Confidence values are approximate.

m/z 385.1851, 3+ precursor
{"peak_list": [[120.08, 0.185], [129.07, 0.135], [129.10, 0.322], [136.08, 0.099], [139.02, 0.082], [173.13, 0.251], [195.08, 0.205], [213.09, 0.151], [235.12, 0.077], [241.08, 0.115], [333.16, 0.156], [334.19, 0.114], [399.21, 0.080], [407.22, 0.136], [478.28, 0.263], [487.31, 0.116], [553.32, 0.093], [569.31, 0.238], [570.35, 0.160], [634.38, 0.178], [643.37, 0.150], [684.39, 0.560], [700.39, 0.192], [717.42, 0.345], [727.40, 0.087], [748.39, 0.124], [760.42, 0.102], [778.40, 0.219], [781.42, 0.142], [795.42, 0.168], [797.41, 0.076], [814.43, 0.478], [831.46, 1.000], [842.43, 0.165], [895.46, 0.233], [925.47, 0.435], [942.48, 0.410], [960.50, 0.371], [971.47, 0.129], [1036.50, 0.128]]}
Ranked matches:
* EENM[Oxidation]RGVRF	probable
Theoretical neutral mass: 1152.5346 Da | Precursor mass error: -1.0 ppm | Intensity explained: 33% | Backbone bonds with an ion: 4 of 8 | Organism: Homo sapiens | Observed mass: 1152.533 Da | Order taken from the database: G6-F9
Peak assignments: y7-CH4SO (831.46), y8-CH4SO (960.50), y6-CH4SO (717.42), y4 (478.28), y7 (895.46), imm F (120.08), y5 (634.38), y6 (781.42), b2-H2O (241.08)

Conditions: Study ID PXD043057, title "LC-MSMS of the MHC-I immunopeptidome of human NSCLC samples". Organism(s): Homo sapiens. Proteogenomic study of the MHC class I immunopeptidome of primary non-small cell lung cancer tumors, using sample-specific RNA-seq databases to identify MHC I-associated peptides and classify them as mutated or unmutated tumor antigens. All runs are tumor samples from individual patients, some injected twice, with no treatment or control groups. The sample: material: lung tumor tissue; clinical group: non-small cell lung carcinoma; extract: MHC class I immunoprecipitation (W6/32), eluted peptides. The peptides went into the measurement without being digested by a protease. Acquisition was done on orbitrap.